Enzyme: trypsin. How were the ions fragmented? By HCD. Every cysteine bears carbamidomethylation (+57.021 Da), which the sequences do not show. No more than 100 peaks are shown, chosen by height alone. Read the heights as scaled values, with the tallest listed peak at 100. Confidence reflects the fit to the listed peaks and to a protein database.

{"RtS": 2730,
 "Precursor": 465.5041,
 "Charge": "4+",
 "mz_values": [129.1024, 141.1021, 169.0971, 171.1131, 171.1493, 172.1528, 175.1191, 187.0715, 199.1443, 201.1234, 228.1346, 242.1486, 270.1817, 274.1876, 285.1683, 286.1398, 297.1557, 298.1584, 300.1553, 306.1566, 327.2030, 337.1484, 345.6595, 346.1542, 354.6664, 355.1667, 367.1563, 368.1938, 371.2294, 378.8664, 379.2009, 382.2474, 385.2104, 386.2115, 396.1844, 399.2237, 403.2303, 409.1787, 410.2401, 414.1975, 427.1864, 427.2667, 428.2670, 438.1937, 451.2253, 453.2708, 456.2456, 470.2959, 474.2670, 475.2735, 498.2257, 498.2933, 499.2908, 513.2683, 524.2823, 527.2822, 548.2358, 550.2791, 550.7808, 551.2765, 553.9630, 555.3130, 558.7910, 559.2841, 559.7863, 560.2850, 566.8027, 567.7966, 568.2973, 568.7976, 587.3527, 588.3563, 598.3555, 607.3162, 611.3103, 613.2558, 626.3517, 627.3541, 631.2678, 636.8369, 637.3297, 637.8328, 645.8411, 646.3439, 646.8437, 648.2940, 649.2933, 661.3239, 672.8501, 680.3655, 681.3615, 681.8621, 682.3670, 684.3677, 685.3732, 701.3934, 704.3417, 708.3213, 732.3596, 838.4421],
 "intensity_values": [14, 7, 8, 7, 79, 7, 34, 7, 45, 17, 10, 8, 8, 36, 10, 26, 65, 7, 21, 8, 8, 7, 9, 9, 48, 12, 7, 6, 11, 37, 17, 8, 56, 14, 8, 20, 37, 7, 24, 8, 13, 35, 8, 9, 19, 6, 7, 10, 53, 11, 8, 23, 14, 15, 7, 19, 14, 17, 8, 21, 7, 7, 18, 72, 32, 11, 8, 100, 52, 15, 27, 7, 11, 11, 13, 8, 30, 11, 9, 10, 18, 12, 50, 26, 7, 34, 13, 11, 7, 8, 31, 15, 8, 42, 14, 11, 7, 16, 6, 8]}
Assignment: VVADIAGVPAQINIAEVR and an aluminium ion in place of three protons (+23.958 Da), position not fixed by the fragments (90%)
Measured neutral mass: 1857.987 Da
Fragment matches: 141.1021 -> int(PA-28); 169.0971 -> int(PA); 171.1131 -> int(VA); 171.1493 -> a2; 172.1528 -> a2 iso1; 175.1191 -> y1; 187.0715 -> int(AD); 199.1443 -> b2; 228.1346 -> int(IN); 242.1486 -> int(QI); 270.1817 -> b3; 274.1876 -> y2; 286.1398 -> int(VAD); 297.1557 -> y5-18^2+; 300.1553 -> int(ADI); 306.1566 -> y5^2+; 354.6664 -> y6-17^2+; 355.1667 -> y6-17^2+ iso1; 385.2104 -> b4; 386.2115 -> b4 iso1; 399.2237 -> int(VADI); 409.1787 -> y3-18; 410.2401 -> int(PAQI); 427.1864 -> y3; 470.2959 -> a5; 498.2257 -> y4; 498.2933 -> b5; 524.2823 -> int(PAQIN); 558.7910 -> y10-18^2+; 559.2841 -> y10-17^2+; 559.7863 -> y10-17^2+ iso1; 560.2850 -> y10-17^2+ iso2; 567.7966 -> y10^2+; 568.2973 -> y10^2+ iso1; 568.7976 -> y10^2+ iso2; 598.3555 -> a7; 611.3103 -> y5; 626.3517 -> b7; 627.3541 -> b7 iso1; 636.8369 -> y12-18^2+; 637.3297 -> y12-17^2+; 637.8328 -> y12-17^2+ iso1; 645.8411 -> y12^2+; 646.3439 -> y12^2+ iso1; 646.8437 -> y12^2+ iso2; 672.8501 -> y13-17^2+; 681.3615 -> y13^2+; 681.8621 -> y13^2+ iso1; 682.3670 -> y13^2+ iso2; 708.3213 -> y6-17; 838.4421 -> y7